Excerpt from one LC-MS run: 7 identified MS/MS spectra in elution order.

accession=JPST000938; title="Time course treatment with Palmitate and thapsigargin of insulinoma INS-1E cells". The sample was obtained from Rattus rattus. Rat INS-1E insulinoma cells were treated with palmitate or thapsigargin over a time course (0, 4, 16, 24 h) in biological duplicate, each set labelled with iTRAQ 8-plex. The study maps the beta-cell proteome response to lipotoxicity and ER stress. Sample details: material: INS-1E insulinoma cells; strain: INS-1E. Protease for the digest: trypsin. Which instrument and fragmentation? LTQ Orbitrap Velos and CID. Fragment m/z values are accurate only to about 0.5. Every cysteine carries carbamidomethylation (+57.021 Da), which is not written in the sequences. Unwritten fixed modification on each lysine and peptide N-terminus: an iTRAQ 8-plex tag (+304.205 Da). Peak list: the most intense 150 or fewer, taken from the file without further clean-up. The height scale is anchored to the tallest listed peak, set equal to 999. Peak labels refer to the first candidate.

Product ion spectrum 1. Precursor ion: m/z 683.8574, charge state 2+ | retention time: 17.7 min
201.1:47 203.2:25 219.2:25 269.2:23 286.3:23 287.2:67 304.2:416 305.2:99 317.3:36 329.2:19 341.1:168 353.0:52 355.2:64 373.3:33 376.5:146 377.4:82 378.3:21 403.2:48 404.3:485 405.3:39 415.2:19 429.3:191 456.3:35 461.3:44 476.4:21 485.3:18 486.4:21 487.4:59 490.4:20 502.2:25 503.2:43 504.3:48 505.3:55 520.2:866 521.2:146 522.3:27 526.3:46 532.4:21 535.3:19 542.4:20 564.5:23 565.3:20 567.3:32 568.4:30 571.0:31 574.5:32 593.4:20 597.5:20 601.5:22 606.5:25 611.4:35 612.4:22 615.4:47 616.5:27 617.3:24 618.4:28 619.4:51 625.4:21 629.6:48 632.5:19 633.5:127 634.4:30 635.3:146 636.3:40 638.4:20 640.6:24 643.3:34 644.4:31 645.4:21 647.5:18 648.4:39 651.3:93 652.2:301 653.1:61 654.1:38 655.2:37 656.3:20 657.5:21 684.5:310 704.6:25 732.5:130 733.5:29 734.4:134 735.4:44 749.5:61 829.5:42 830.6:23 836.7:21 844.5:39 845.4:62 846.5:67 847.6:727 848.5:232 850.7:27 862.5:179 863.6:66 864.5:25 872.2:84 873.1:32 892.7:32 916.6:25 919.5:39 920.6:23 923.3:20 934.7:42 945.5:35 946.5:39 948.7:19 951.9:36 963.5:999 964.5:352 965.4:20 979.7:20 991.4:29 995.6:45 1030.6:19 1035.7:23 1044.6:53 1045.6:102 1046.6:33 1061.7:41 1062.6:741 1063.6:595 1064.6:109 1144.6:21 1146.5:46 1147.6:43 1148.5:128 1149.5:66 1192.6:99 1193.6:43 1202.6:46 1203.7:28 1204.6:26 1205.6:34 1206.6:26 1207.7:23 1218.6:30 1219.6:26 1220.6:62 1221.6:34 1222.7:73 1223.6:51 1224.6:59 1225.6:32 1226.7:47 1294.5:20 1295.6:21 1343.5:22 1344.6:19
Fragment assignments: 304.2: y2+ +ER, 520.2: y4+ +SE, 635.3: y5+ +D, 734.4: y6+ +V, 862.5: y7+ +Q, 963.5: y8+ +T, 404.3: b1+ +V, 505.3: b2+ +T, 633.5: b3+ +Q, 732.5: b4+ +V, 847.6: b5+ +D, 934.7: b6+ +S, 1192.6: b8+ +EE, 287.2: y2-NH3+, 415.2: y3-H2O+, 502.2: y4-H2O+, 845.4: y7-NH3+, 945.5: y8-H2O+, 946.5: y8-NH3+, 487.4: b2-H2O+, 615.4: b3-H2O+, 829.5: b5-H2O+, 916.6: b6-H2O+, 1045.6: b7-H2O+, 376.5: a1+, 405.3: b1+ isotope, 521.2: y4+ isotope, 634.4: b3+ isotope, 636.3: y5+ isotope, 733.5: b4+ isotope, 735.4: y6+ isotope, 848.5: b5+ isotope, 863.6: y7+ isotope, 964.5: y8+ isotope, 1193.6: b8+ isotope
Possible peptides: {"VTQVDSEER": "confident, 99%"}

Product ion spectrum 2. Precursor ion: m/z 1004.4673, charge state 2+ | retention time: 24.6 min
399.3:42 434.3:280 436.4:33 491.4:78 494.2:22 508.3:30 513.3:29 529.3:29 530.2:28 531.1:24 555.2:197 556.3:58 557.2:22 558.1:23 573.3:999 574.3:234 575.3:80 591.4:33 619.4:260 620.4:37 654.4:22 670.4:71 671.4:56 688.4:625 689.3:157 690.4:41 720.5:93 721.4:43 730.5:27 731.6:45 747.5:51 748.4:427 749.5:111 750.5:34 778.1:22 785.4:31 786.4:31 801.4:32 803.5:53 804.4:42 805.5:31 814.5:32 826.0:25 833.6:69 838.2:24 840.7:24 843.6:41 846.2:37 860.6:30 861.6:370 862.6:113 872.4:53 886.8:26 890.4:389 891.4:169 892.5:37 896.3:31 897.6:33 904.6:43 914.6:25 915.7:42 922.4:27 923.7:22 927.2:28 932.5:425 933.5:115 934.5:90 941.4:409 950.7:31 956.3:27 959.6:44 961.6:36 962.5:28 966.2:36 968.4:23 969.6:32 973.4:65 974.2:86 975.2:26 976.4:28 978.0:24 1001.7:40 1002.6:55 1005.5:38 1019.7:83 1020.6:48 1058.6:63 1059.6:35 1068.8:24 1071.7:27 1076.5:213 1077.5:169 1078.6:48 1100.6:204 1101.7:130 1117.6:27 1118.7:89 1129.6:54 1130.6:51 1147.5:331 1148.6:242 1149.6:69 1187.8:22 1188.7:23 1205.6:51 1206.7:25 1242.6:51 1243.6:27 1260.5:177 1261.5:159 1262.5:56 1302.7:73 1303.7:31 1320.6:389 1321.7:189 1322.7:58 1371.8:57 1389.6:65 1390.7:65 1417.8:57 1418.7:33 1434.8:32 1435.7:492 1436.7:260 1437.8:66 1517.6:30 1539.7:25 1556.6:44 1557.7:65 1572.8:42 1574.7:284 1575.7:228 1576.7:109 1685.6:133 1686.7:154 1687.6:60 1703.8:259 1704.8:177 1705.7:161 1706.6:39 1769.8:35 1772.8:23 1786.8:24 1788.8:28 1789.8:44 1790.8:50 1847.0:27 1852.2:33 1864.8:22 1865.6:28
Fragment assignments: 436.4: y3+ +TCR, 573.3: y4+ +H, 688.4: y5+ +D, 803.5: y6+ +D, 890.4: y7+ +S, 1076.5: y9+ +SV, 1147.5: y10+ +A, 1260.5: y11+ +I, 1389.6: y12+ +E, 1574.7: y14+ +GQ, 434.3: b1+ +E, 491.4: b2+ +G, 619.4: b3+ +Q, 748.4: b4+ +E, 861.6: b5+ +I, 932.5: b6+ +A, 1019.7: b7+ +S, 1118.7: b8+ +V, 1205.6: b9+ +S, 1320.6: b10+ +D, 1435.7: b11+ +D, 1572.8: b12+ +H, 555.2: y4-H2O+, 872.4: y7-H2O+, 1242.6: y11-H2O+, 1557.7: y14-NH3+, 730.5: b4-H2O+, 914.6: b6-H2O+, 1100.6: b8-H2O+, 1187.8: b9-H2O+, 1188.7: b9-NH3+, 1302.7: b10-H2O+, 591.4: a3+, 720.5: a4+, 904.6: a6+, 574.3: y4+ isotope, 620.4: b3+ isotope, 689.3: y5+ isotope, 749.5: b4+ isotope, 862.6: b5+ isotope, 891.4: y7+ isotope, 933.5: b6+ isotope, 1020.6: b7+ isotope, 1077.5: y9+ isotope, 1101.7: b8-H2O+ isotope, 1148.6: y10+ isotope, 1206.7: b9+ isotope, 1261.5: y11+ isotope, 1321.7: b10+ isotope, 1390.7: y12+ isotope, 1436.7: b11+ isotope, 1575.7: y14+ isotope
Possible peptides: {"EGQEIASVSDDHTCR": "confident, 99%"}

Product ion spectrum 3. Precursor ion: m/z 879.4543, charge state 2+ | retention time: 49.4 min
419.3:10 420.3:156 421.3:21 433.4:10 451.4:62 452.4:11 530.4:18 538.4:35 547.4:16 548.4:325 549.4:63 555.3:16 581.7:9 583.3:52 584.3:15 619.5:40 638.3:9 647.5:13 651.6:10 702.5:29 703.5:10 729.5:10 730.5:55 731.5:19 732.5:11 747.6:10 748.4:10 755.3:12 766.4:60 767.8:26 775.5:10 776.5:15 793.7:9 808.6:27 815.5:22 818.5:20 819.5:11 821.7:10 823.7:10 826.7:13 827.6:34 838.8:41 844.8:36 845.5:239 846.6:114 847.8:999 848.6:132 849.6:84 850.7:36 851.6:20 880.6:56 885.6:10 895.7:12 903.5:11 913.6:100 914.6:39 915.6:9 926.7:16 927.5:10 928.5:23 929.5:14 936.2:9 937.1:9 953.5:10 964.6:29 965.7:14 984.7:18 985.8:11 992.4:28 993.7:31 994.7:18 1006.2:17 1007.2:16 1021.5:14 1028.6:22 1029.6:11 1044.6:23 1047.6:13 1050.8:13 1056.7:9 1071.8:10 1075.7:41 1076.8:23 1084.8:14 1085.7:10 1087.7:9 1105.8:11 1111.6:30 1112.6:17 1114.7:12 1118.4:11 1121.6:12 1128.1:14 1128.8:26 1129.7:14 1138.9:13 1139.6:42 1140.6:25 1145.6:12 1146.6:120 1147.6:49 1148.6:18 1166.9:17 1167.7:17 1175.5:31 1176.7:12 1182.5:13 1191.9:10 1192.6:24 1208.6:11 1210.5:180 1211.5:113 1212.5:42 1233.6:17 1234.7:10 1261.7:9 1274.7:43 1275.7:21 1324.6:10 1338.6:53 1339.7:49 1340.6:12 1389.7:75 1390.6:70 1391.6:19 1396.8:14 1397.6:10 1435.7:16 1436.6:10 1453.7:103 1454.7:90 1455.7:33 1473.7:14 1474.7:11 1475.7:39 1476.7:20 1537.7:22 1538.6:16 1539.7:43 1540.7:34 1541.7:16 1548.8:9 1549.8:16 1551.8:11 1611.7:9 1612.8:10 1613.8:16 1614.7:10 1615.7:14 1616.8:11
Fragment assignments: 451.4: y1+ +K, 548.4: y2+ +P, 619.5: y3+ +A, 766.4: y4+ +F, 913.6: y5+ +M[+15.9949], 1028.6: y6+ +D, 1338.6: y8+ +YF, 420.3: b1+ +D, 583.3: b2+ +Y, 730.5: b3+ +F, 845.5: b4+ +D, 992.4: b5+ +M[+15.9949], 1139.6: b6+ +F, 1210.5: b7+ +A, 1192.6: b7-H2O+, 702.5: a3+, 1111.6: a6+, 421.3: b1+ isotope, 452.4: y1+ isotope, 549.4: y2+ isotope, 584.3: b2+ isotope, 731.5: b3+ isotope, 846.6: b4+ isotope, 914.6: y5+ isotope, 1029.6: y6+ isotope, 1140.6: b6+ isotope, 1211.5: b7+ isotope, 1339.7: y8+ isotope
Possible peptides: {"DYFDM[+15.9949]FAPK": "confident, 99%"}

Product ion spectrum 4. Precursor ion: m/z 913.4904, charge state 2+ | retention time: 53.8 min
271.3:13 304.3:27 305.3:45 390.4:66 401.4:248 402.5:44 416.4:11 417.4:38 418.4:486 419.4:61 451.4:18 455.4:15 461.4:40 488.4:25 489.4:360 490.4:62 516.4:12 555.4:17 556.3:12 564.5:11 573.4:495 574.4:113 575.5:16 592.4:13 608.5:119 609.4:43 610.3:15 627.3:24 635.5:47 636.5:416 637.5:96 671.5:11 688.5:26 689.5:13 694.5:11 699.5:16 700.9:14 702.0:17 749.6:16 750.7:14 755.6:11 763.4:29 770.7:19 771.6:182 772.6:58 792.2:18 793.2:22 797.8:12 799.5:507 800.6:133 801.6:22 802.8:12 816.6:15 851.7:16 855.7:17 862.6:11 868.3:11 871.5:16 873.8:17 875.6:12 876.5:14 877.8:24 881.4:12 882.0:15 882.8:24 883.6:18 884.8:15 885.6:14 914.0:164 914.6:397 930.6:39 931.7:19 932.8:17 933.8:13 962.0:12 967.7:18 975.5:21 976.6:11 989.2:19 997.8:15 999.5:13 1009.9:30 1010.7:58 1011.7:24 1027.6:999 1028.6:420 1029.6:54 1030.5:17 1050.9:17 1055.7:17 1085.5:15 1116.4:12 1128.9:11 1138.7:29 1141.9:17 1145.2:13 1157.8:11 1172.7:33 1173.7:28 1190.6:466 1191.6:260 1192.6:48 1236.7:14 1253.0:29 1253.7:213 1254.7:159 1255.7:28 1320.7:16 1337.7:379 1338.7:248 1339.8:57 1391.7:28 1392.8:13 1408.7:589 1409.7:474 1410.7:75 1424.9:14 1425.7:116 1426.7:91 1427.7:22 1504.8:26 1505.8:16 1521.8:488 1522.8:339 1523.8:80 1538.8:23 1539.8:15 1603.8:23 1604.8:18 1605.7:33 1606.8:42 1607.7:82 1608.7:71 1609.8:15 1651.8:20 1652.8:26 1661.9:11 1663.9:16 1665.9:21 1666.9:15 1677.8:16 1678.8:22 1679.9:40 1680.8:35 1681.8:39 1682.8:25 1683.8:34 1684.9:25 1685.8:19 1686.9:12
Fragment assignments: 401.4: y3+ +ILR, 573.4: y5+ +GD, 688.5: y6+ +D, 930.6: y8+ +NQ, 1027.6: y9+ +P, 1190.6: y10+ +Y, 1337.7: y11+ +F, 1408.7: y12+ +A, 418.4: b1+ +L, 489.4: b2+ +A, 636.5: b3+ +F, 799.5: b4+ +Y, 1010.7: b6+ +PN, 1138.7: b7+ +Q, 1253.7: b8+ +D, 1425.7: b10+ +GD, 1538.8: b11+ +I, 1172.7: y10-H2O+, 1391.7: y12-NH3+, 1521.8: b11-NH3+, 390.4: a1+, 461.4: a2+, 608.5: a3+, 771.6: a4+, 402.5: y3+ isotope, 419.4: b1+ isotope, 490.4: b2+ isotope, 574.4: y5+ isotope, 637.5: b3+ isotope, 689.5: y6+ isotope, 800.6: b4+ isotope, 931.7: y8+ isotope, 1011.7: b6+ isotope, 1028.6: y9+ isotope, 1191.6: y10+ isotope, 1254.7: b8+ isotope, 1338.7: y11+ isotope, 1392.8: y12-NH3+ isotope, 1409.7: y12+ isotope, 1426.7: b10+ isotope, 1522.8: b11-NH3+ isotope, 1539.8: b11+ isotope
Possible peptides: {"LAFYPNQDGDILR": "confident, 99%"}

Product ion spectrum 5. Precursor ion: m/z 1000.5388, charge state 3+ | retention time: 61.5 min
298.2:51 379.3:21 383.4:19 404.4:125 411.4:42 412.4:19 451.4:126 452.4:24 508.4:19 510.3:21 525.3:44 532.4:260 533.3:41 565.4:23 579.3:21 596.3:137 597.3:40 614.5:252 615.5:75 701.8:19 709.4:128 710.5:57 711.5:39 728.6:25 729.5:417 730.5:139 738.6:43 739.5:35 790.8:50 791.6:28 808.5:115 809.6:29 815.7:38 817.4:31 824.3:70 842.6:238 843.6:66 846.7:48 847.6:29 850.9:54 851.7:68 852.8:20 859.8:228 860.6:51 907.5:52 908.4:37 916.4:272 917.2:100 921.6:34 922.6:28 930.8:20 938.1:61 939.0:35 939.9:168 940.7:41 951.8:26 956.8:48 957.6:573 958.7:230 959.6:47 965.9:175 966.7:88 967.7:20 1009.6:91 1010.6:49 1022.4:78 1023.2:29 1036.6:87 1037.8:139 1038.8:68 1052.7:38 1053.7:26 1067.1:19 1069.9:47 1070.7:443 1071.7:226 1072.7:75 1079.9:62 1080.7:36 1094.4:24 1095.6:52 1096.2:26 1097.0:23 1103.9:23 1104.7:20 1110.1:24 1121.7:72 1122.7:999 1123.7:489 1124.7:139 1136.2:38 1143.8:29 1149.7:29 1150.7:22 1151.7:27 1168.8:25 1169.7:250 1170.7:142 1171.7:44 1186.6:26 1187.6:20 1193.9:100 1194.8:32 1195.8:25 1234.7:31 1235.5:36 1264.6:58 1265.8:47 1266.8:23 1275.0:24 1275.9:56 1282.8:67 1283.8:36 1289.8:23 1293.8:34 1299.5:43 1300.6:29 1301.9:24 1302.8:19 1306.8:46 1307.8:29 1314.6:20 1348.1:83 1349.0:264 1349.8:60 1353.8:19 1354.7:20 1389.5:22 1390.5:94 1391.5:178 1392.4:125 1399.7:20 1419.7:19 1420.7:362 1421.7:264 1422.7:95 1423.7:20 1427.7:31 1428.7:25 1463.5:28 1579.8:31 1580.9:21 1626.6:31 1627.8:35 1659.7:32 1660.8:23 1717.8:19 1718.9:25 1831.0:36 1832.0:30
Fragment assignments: 451.4: y1+ +K, 614.5: y2+ +Y, 729.5: y3+ +D, 842.6: y4+ +I, 957.6: y5+ +D, 1070.7: y6+ +L, 1169.7: y7+ +V, 1282.8: y8+ +I, 939.9: y14++, 1234.7: y19++, 404.4: b1+ +V, 532.4: b2+ +Q, 1009.6: b6+, 1122.7: b7+ +L, 1306.8: b9+ +PS, 1420.7: b10+ +N, 859.8: b13++ +PEA, 1831.0: b14+ +I, 916.4: b14++, 965.9: b15++ +V, 1193.9: b19++, 1052.7: y6-H2O+, 1151.7: y7-H2O+, 452.4: y1+ isotope, 533.3: b2+ isotope, 615.5: y2+ isotope, 730.5: y3+ isotope, 843.6: y4+ isotope, 958.7: y5+ isotope, 1010.6: b6+ isotope, 1071.7: y6+ isotope, 1123.7: b7+ isotope, 1170.7: y7+ isotope, 1283.8: y8+ isotope, 1307.8: b9+ isotope, 1421.7: b10+ isotope, 1832.0: b14+ isotope
Possible peptides: {"VQPGCYLPSNPEAIVLDIDYK": "confident, 99%"}

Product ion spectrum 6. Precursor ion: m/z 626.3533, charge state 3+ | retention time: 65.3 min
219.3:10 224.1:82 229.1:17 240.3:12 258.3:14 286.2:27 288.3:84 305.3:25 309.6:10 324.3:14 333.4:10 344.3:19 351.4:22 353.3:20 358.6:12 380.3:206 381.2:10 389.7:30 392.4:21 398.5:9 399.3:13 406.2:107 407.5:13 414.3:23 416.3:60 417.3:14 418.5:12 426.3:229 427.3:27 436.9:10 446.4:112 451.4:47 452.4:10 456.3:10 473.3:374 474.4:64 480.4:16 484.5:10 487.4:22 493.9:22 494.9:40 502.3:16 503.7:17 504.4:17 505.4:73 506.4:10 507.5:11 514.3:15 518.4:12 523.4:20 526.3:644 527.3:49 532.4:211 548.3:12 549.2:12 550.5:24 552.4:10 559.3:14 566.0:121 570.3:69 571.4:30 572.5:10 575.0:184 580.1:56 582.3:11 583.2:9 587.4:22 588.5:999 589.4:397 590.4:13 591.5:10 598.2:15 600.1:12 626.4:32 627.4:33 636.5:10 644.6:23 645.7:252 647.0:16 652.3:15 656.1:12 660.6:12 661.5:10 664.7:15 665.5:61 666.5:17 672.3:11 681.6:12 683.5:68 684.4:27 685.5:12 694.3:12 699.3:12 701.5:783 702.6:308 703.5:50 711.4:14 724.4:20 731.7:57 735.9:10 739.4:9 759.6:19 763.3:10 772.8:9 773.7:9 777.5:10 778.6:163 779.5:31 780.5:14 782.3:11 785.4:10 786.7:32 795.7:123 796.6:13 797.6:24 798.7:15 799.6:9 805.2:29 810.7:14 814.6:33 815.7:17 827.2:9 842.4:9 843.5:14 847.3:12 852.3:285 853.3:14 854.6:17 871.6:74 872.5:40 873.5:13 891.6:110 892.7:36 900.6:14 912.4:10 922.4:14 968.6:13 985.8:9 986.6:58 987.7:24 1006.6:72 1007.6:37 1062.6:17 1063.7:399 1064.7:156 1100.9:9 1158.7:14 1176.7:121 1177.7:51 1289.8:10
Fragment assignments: 288.3: y2+ +IR, 416.3: y3+ +Q, 473.3: y4+ +G, 588.5: y5+ +D, 701.5: y6+ +L, 351.4: y6++, 814.6: y7+ +I, 871.6: y8+ +G, 986.6: y9+ +D, 493.9: y9++, 550.5: y10++ +L, 392.4: b1+ +S, 505.4: b2+ +L, 665.5: b3+ +C, 778.6: b4+ +L, 891.6: b5+ +L, 446.4: b5++, 1006.6: b6+ +D, 1063.7: b7+ +G, 532.4: b7++, 1176.7: b8+ +I, 645.7: b9++ +L, 731.7: b11++ +DG, 795.7: b12++ +Q, 852.3: b13++ +I, 570.3: y5-H2O+, 683.5: y6-H2O+, 487.4: b2-H2O+, 417.3: y3+ isotope, 474.4: y4+ isotope, 506.4: b2+ isotope, 589.4: y5+ isotope, 666.5: b3+ isotope, 702.6: y6+ isotope, 779.5: b4+ isotope, 815.7: y7+ isotope, 872.5: y8+ isotope, 892.7: b5+ isotope, 987.7: y9+ isotope, 1007.6: b6+ isotope, 1064.7: b7+ isotope, 1177.7: b8+ isotope
Possible peptides: {"SLCLLDGILDGQIR": "confident, 99%"}

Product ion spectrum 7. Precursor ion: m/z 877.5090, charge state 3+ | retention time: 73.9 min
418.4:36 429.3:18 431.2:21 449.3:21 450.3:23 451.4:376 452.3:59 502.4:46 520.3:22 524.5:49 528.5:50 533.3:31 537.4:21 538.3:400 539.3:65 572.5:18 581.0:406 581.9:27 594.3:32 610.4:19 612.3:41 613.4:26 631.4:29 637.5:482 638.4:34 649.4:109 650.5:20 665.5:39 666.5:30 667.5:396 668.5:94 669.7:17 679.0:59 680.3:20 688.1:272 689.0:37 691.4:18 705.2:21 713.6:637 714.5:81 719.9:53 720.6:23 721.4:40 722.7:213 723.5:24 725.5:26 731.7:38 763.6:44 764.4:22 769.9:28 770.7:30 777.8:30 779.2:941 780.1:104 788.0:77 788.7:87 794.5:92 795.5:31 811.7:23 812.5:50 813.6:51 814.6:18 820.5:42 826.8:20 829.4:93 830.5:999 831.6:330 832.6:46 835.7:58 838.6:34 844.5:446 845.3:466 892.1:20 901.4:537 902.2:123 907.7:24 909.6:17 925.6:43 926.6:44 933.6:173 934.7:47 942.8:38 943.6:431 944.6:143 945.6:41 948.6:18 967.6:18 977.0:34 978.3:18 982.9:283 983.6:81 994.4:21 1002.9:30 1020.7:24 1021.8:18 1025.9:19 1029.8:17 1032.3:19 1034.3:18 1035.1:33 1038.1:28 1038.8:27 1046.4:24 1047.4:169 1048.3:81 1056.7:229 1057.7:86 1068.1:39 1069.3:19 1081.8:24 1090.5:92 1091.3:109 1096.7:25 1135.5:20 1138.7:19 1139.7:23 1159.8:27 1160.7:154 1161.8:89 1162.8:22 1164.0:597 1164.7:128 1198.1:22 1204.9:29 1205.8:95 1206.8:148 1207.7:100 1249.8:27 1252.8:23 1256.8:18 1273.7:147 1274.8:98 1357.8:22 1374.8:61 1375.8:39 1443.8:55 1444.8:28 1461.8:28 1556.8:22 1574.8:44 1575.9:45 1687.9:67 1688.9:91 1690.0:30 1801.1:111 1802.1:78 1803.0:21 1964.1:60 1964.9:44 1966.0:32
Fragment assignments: 451.4: y1+ +K, 538.3: y2+ +S, 667.5: y3+ +E, 830.5: y4+ +Y, 943.6: y5+ +L, 1056.7: y6+ +L, 418.4: b1+ +L, 533.3: b2+ +D, 763.6: b4+ +TE, 820.5: b5+ +G, 933.6: b6+ +I, 1160.7: b8+ +NL, 581.0: b8++, 1273.7: b9+ +L, 637.5: b9++, 1374.8: b10+ +T, 688.1: b10++, 1461.8: b11+ +S, 788.0: b12++ +L, 1687.9: b13+ +L, 844.5: b13++, 1801.1: b14+ +L, 901.4: b14++, 982.9: b15++ +Y, 1090.5: b17++ +ES, 649.4: y3-H2O+, 812.5: y4-H2O+, 722.7: b11-H2O++, 779.2: b12-H2O++, 1047.4: b16++ or b7+, 452.3: y1+ isotope, 539.3: y2+ isotope, 668.5: y3+ isotope, 764.4: b4+ isotope, 831.6: y4+ isotope, 944.6: y5+ isotope, 1057.7: y6+ isotope, 1161.8: b8+ isotope, 1274.8: b9+ isotope, 1375.8: b10+ isotope, 1802.1: b14+ isotope
Possible peptides: {"LDTEGINLLTSLLLYESK": "confident, 99%"}